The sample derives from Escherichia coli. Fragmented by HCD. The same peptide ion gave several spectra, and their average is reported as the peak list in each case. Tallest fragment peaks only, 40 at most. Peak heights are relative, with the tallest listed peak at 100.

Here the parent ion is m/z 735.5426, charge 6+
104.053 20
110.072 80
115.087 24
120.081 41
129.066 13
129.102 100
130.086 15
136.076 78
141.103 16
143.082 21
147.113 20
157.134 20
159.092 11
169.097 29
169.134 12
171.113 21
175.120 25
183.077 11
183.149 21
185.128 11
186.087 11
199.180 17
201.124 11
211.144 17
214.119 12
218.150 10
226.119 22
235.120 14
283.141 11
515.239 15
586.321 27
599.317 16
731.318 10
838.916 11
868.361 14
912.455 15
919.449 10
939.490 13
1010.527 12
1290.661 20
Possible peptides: {"GVKSDVPQGAAILGAISGAHHVHQMAEHYGVPVILHTDHC(+57.02)AK": "60%"}
Fragment ions: {"M immonium": 104.053, "H immonium": 110.072, "int AA-CO": 115.087, "int GA": 129.066, "a2": 129.102, "y1-NH3": 130.086, "Y immonium": 136.076, "int AA": 143.082, "y1": 147.113, "int AI-CO": 157.134, "int LG": 171.113, "int AI": 185.128, "int QG": 186.087, "y2-NH3": 201.124, "y2": 218.150, "int PQ": 226.119, "int PQG": 283.141, "y4": 515.239, "b6": 586.321, "y6": 731.318, "b10": 939.490, "b11": 1010.527, "y11": 1290.661}